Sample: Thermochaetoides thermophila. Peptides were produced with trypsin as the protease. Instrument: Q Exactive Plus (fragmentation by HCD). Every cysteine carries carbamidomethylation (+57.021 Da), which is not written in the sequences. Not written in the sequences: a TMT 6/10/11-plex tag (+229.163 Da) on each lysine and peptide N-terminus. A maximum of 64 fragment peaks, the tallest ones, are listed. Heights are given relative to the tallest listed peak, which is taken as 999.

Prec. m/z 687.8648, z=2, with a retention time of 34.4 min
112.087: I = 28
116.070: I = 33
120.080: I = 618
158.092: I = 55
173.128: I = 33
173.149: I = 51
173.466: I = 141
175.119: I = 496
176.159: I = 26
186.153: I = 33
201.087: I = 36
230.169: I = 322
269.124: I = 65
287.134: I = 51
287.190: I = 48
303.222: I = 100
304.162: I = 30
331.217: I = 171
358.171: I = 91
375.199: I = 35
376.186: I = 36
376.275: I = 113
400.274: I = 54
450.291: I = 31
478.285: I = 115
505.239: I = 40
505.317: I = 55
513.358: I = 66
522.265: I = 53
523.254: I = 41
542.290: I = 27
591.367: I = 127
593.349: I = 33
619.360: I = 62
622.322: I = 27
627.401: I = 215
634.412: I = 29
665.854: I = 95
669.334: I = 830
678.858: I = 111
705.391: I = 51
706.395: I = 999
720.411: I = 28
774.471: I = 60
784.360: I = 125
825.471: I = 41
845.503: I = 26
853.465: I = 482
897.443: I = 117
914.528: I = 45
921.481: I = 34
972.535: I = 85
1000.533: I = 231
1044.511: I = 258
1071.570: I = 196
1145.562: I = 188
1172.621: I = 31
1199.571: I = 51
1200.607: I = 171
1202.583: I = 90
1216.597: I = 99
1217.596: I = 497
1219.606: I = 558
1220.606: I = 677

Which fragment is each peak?
175.12 [y1]; 304.16 [y2]; 375.20 [y3]; 522.27 [y4]; 669.33 [y5]; 784.36 [y6]; 897.44 [y7]; 1044.51 [y8]; 331.22 [b1]; 478.29 [b2]; 591.37 [b3]; 706.40 [b4]; 853.47 [b5]; 1000.53 [b6]; 1071.57 [b7]; 1200.61 [b8]; 158.09 [y1-NH3]; 287.13 [y2-NH3]; 358.17 [y3-NH3]; 505.24 [y4-NH3]; 303.22 [a1]; 450.29 [a2]; 825.47 [a5]; 972.54 [a6]; 1172.62 [a8]; 678.86 [p-H2O++]; 201.09 [AE internal]; 376.19 [FLD internal]; 523.25 [FLDF internal]; 112.09 [R-NH3 immonium]; 120.08 [F immonium]; 230.17 [whole tag]

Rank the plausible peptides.
TFLDFFAER 0.99

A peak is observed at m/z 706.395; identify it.
At m/z 706.395: b4, corresponding to the first 4 residues (TFLD), charge 1+.

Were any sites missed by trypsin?
It has none.

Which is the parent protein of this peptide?
Alanine--tRNA ligase (ALA1, G0SF58, Chaetomium thermophilum), residues 160 to 168.